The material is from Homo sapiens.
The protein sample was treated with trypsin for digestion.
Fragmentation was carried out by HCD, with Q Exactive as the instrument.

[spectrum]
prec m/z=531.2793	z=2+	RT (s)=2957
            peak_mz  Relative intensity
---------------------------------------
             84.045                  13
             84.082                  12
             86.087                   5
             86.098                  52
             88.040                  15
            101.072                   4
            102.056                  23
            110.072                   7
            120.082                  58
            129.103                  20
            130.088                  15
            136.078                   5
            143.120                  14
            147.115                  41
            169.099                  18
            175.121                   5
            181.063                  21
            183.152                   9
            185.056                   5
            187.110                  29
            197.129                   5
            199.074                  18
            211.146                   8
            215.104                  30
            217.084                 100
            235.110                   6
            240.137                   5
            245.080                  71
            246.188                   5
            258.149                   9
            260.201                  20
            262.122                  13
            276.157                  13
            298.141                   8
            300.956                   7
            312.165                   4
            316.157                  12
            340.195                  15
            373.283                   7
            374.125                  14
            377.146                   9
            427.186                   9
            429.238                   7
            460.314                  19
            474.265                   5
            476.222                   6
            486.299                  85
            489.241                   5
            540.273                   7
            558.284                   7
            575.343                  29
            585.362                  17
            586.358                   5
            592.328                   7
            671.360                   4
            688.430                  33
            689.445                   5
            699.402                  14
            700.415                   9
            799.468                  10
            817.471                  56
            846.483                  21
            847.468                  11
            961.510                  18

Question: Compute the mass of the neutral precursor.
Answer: In daltons, 1060.544, from (m/z − 1.00728) × 2.

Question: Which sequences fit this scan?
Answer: DEELDSLIK (confidence 99%)

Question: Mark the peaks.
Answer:
a2: 217.08
b2: 245.08
y7: 817.47
Imm-L/I: 86.10
y1: 147.12
y6: 688.43
y5: 575.34
Imm-E: 102.06
y1-H2O: 129.10
y2: 260.20
y4: 460.31
a1: 88.04
y1-NH3: 130.09
b3: 374.13
Imm-E-H2O: 84.05
Imm-K-NH3: 84.08
y7-H2O: 799.47
y3: 373.28
int LDSL: 429.24

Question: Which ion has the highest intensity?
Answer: Ion: a2. m/z: 217.084. Corresponds to the first 2 residues (DE), charge 1+, minus CO.

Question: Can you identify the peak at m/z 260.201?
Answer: The peak at m/z 260.201 is y2: the last 2 residues (IK), charge 1+.

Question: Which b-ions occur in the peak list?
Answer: b2 and b3.

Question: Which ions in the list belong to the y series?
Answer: y1, y2, y3, y4, y5, y6 and y7.